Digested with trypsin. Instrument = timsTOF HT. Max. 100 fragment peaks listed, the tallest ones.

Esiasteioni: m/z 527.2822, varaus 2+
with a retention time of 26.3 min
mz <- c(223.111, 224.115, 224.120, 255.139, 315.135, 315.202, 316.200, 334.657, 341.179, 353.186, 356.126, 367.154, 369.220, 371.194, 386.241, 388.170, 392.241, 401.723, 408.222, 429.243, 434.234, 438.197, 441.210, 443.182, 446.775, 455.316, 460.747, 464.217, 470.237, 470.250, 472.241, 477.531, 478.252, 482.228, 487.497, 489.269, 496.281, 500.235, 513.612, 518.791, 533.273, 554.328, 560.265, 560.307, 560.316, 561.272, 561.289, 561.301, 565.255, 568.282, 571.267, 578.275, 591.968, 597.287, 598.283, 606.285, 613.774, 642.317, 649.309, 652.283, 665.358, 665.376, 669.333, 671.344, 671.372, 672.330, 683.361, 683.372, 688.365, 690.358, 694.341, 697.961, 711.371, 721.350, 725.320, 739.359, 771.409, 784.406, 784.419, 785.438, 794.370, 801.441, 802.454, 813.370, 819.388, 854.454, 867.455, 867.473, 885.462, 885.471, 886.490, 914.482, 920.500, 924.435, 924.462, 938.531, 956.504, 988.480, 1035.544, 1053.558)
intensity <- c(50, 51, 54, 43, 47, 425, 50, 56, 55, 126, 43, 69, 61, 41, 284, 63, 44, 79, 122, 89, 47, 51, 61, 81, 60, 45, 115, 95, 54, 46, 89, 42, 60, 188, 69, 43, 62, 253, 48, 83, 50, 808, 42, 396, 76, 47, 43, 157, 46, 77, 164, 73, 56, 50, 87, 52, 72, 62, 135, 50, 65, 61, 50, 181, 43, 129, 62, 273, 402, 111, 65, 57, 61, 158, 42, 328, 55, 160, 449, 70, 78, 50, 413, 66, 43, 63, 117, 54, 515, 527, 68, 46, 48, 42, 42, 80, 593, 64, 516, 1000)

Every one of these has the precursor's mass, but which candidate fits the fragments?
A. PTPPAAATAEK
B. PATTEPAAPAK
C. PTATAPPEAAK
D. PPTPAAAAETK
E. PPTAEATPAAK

Option B, PATTEPAAPAK. Count the b and y ions that match: 1 for A, 11 for B, 4 for C, 1 for D and 2 for E.

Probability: 99%
Peak annotations:
y3 315.202
b4-H2O 353.186
b4 371.194
y4 386.241
int(PAAPA) 408.222
y9-H2O 2+ 434.234
y10-NH3 2+ 470.237
a5 472.241
b5-H2O 482.228
b5 500.235
y6 554.328
b6 597.287
y7-H2O 665.358
y7 683.372
a8 711.371
b8-H2O 721.350
b8 739.359
y8 784.419
y9-H2O 867.455
y9 885.471
y10 956.504
precursor 1053.558